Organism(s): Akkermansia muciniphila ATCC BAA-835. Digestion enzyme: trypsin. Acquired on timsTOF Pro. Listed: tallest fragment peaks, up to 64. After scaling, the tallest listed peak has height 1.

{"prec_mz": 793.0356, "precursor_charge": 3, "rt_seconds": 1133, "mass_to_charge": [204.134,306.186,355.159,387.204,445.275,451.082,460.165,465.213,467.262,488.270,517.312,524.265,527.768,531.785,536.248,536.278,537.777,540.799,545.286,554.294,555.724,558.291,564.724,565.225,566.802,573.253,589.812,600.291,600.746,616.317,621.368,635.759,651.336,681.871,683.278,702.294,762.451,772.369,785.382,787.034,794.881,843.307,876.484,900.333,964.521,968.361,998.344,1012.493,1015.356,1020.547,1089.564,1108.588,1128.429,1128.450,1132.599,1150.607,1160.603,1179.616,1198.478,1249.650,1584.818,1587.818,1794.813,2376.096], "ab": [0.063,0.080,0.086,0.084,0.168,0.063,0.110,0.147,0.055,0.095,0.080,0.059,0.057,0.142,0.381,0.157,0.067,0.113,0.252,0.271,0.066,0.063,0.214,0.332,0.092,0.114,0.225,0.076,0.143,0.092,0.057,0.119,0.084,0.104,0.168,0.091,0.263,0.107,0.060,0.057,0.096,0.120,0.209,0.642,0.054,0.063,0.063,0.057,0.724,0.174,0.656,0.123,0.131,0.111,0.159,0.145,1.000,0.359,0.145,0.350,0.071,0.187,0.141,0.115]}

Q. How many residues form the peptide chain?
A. The peptide is 23 residues long.

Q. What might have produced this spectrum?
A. DGIIHLINSGSAALDGC(+57.02)M(+15.99)AC(+57.02)TGK [0.99]

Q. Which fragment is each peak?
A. b12-H2O (1160.603) | y9 (1015.356) | b11-H2O (1089.564) | y8 (900.333) | y5 (536.248) | b13 (1249.650) | b11++ (554.294) | b7 (762.451) | b11-H2O++ (545.286) | b12++ (589.812) | y10++ (564.724) | b8 (876.484) | b10 (1020.547) | y6 (683.278) | b5 (536.278) | y4 (465.213) | y7 (843.307) | y12++ (635.759) | y10 (1128.450) | b14++ (681.871) | b13-H2O++ (616.317) | y10-H2O++ (555.724) | y9-NH3 (998.344) | y2 (204.134) | parent-H2O+++ (787.034)

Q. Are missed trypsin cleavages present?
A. Missed sites: 0.